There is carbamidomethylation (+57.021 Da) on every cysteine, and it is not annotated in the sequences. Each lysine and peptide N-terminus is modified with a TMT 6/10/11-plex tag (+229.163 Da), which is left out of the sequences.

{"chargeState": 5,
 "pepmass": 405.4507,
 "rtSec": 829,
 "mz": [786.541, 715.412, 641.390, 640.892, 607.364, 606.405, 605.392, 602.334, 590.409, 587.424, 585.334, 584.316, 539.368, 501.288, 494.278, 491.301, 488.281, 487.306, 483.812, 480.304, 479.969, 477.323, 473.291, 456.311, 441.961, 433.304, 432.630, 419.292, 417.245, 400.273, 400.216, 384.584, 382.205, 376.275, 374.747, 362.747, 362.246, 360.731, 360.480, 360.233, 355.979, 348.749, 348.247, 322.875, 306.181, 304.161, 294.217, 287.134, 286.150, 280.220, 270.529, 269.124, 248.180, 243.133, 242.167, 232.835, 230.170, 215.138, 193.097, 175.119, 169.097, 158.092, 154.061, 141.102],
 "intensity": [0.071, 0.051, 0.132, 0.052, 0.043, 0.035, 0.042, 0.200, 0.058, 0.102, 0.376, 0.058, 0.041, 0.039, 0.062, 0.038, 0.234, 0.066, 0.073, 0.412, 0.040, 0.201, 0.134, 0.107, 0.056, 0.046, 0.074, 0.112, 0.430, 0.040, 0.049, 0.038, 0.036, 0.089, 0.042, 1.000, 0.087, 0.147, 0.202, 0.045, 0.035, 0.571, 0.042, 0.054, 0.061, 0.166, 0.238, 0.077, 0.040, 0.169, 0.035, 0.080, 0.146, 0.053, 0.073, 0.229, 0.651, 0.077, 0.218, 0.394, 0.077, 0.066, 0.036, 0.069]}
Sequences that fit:
#1 KHIEKDPALER (confidence 99%)
Modifications: only the fixed ones; Chemical formula: C82[13C]12H158N21[15N]3O24; Precursor mass error: -1.1 ppm; Explained intensity: 60%; Backbone bonds with an ion: 10 of 10; Precursor neutral mass: 2022.217 Da; Residues whose order the peaks leave open: none
Peaks accounted for:
- 141.102: int. PA-CO
- 158.092: y1-NH3+
- 169.097: int. PA
- 175.119: y1+
- 215.138: int. IE-CO
- 230.170: cleaved tag
- 242.167: b2+++
- 243.133: int. IE
- 286.150: y2-H2O+
- 287.134: y2-NH3+
- 294.217: b1++
- 304.161: y2+
- 322.875: b4+++
- 362.747: b2++
- 400.216: y3-NH3+
- 417.245: y3+
- 419.292: b3++
- 441.961: b5+++
- 473.291: int. KD
- 480.304: b6+++
- 483.812: b4++
- 487.306: int. EK
- 488.281: y4+
- 585.334: y5+
- 587.424: b1+
- 602.334: int. EKD

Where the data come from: The sample was prepared from Arabidopsis thaliana. Peptides were produced with trypsin as the protease. Acquired on Q Exactive with HCD.